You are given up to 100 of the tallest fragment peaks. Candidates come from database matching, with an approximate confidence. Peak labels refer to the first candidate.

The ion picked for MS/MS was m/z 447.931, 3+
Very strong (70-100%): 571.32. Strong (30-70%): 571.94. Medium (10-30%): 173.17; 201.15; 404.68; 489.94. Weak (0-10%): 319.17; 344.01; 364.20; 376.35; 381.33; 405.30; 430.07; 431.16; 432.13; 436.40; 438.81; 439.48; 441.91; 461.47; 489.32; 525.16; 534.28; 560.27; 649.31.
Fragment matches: y5 2+ = 404.68, y6 2+ = 461.47, y7 2+ = 489.94, y8 2+ = 571.32, y8 3+ = 381.33, b2 = 201.15, b3 = 364.20, b5 = 534.28, a2 = 173.17
Call: SLYGLGGSK[TMTpro]R - confident
PTMs: a TMTpro tag on K9
Neutral mass: 1340.771 Da
Order not shown by the fragments: S1-L2, G6-R10

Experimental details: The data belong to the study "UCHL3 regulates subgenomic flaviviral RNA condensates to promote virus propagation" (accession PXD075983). The biological source of the sample is Homo sapiens. Enzymatic digestion was performed using trypsin. Which instrument and fragmentation? Q Exactive HF and CID. Low-resolution MS/MS; allow 0.5 m/z on fragment masses.